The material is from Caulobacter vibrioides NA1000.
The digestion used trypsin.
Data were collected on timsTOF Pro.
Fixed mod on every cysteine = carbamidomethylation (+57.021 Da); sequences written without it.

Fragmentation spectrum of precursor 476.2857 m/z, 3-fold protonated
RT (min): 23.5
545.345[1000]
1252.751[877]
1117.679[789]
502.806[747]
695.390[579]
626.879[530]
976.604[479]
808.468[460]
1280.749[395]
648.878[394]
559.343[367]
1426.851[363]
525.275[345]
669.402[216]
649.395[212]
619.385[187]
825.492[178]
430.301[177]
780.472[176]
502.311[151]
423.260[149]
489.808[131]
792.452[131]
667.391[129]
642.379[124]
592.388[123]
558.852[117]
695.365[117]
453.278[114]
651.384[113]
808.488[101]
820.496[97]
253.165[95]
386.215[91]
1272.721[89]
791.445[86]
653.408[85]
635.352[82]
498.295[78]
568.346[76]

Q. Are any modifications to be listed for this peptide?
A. Modifications to report: none.

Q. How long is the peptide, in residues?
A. It contains 12 residues.

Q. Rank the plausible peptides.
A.
- IRDIPGRPVIYK | 95%

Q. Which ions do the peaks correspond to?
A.
- 423.260: y3
- 619.385: y5
- 498.295: b4
- 808.488: b7
- 453.278: b8²⁺
- 502.806: b9²⁺
- 1117.679: b10
- 559.343: b10²⁺
- 1280.749: b11
- 648.878: y11-NH3²⁺
- 253.165: b2-NH3
- 635.352: b6-NH3
- 791.445: b7-NH3
- 1252.751: a11
- 1426.851: precursor

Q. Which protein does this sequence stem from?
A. Beta-barrel assembly machine (BAM) protein BamB (bamB, A0A0H3C8T6), residues 315 to 326.

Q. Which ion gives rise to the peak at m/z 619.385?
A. What appears at m/z 619.385 is y5, namely the last 5 residues (PVIYK), charge 1+.

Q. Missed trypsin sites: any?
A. 1 skipped, after R2.

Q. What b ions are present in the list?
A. b4, b7, b8, b9, b10 and b11.